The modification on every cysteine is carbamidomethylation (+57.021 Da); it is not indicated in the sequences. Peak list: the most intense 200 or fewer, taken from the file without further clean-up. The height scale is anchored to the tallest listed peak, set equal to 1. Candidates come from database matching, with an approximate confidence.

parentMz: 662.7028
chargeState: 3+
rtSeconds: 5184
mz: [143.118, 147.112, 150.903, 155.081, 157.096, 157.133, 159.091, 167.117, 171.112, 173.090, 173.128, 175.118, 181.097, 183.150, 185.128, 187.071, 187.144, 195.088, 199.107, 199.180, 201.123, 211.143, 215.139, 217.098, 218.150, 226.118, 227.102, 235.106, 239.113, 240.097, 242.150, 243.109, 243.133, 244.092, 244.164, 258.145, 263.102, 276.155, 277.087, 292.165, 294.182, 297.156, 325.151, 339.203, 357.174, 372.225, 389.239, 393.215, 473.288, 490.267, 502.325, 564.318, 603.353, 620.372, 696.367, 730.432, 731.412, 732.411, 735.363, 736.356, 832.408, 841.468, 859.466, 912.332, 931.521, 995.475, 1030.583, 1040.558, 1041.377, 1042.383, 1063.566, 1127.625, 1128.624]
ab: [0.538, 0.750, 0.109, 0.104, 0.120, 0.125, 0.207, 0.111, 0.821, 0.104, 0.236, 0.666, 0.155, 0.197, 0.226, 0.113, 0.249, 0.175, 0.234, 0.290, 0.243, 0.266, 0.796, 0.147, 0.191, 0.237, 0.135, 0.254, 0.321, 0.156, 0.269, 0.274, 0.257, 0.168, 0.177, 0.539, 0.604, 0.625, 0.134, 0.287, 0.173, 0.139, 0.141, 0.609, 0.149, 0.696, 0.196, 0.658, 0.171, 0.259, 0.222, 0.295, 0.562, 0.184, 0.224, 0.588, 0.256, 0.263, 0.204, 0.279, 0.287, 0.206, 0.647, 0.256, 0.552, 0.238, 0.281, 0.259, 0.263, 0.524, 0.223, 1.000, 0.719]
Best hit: KYTPLQQPTAQEVLIEK
Probability correct: 99%
Lower-ranked matches: none close
Theoretical neutral mass: 1985.0833 Da | Precursor error: +1.6 ppm | Intensity explained: 39% | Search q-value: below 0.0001 | Protein's organism: Glycine max | Measured neutral mass: 1985.087 Da
Fragment annotation:
1127.625  y10
147.112  y1
1128.624  y10 13C
393.215  b3
859.466  b7
276.155  y2
339.203  int(PLQ)
730.432  y6
603.353  b5
258.145  y2-H2O
564.318  y10^2+
292.165  b2
1030.583  y9
490.267  b4
1040.558  b9-NH3
731.412  b6
502.325  y4
841.468  b7-H2O
389.239  y3
357.174  int(QEV)

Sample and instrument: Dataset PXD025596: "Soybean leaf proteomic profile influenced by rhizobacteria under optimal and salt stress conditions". The material is from Glycine max. Sample details: material: leaf; setting: growth chamber, vermiculite; time: 28 days after planting. Proteolysis: trypsin. The spectra were recorded on Q Exactive HF.